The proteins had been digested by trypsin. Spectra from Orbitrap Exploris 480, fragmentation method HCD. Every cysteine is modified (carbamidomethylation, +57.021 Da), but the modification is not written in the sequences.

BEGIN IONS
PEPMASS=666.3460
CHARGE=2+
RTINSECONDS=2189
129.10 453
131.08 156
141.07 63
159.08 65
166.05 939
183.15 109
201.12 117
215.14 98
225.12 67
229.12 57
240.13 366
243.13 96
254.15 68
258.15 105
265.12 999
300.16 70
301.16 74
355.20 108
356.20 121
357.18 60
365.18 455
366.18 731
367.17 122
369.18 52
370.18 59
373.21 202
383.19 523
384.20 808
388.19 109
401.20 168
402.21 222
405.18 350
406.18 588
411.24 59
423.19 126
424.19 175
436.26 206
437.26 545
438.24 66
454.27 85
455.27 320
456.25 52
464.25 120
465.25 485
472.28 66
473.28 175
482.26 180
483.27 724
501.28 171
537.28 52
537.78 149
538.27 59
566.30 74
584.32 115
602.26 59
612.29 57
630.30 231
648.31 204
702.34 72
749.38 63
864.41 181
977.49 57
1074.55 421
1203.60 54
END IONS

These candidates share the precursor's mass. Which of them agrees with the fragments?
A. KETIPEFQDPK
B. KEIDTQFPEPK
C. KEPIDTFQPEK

(C)
Matches (b and y ions) = 5 for A, 5 for B and 10 for C.

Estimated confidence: 0.99
Fragment ions:
366.18,y6-H2O++
483.27,y4-H2O+
129.10,y1-H2O+
1074.55,y9+
240.13,b2-H2O+
373.21,y3+
864.41,y7+
424.19,y7-NH3++
501.28,y4+
537.78,y9++
355.20,b3+
258.15,b2+
702.34,int. PIDTFQ
749.38,y6+
977.49,y8+
1203.60,y10+